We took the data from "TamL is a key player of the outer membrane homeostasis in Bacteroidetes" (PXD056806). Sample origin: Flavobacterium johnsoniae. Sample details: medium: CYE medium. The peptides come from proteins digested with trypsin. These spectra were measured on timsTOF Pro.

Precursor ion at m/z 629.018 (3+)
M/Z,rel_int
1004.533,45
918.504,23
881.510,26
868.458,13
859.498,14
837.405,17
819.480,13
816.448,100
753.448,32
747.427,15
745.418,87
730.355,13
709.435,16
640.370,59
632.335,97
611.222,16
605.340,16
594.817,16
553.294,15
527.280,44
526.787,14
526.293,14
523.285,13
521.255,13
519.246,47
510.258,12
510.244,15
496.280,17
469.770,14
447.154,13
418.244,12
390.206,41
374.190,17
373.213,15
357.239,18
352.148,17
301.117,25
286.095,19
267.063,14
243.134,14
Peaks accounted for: 390.206: y3 +SQR, 519.246: y4 +E, 632.335: y5 +I, 745.418: y6 +I, 373.213: y6^2+, 816.448: y7 +A, 1004.533: y9 +ST, 527.280: b5, 640.370: b6 +I, 753.448: b7 +L, 881.510: b8 +Q, 510.258: b5-NH3, 243.134: internal-EI
Top candidate: ILNGEILQSTAIIESQR 99%
Modified residues: none | Chemical formula: C81H141N23O28 | Backbone bonds with an ion: 9 of 16 | Measured neutral mass: 1884.032 Da